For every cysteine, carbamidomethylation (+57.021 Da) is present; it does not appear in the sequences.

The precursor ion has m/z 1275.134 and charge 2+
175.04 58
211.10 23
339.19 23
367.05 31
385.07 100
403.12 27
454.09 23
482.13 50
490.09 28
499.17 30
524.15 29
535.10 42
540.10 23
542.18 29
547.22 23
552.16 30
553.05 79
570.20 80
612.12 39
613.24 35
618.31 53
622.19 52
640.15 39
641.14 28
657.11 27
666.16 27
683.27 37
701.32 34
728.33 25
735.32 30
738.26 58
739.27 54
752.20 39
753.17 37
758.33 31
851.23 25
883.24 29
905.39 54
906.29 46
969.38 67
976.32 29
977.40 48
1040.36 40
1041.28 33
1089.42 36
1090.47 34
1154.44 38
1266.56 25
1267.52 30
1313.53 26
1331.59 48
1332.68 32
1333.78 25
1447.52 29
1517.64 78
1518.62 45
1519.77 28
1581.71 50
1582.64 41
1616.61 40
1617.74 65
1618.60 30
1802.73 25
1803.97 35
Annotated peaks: 175.04: y1; 211.10: b2; 403.12: y3; 490.09: y4; 547.22: y5; 612.12: b6; 618.31: y6; 666.16: b7-NH3; 683.27: b7; 752.20: b8-H2O; 851.23: b9-H2O; 969.38: y9; 1040.36: y10; 1041.28: y10+i; 1154.44: b12; 1581.71: y15; 1582.64: y15+i
Top hit: IPTADNASVVADEILAGFM[Oxidation]AGSIDR (prob. 0.99)
Mods: oxidation on M19; Molecular formula: C109H177N29O39S; Monoisotopic mass: 2548.2479 Da; Backbone bonds with an ion: 12 of 24; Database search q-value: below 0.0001; Measured neutral mass: 2548.253 Da

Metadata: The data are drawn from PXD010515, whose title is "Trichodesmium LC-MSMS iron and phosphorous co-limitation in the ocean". The origin of the sample is Trichodesmium erythraeum IMS101. Trichodesmium erythraeum IMS101 was grown under replete, iron-limited, phosphorus-limited and Fe/P co-limited conditions. Cell lines had been selected under 380 or 750 ppm CO2 for about 7 years. The study compares label-free proteomes across nutrient and CO2 treatments with three biological replicates each. Sample details: strain: IMS101. Digestion enzyme: trypsin. The instrument in this experiment was Orbitrap Fusion. MS2 resolution: low (0.5 m/z tolerance).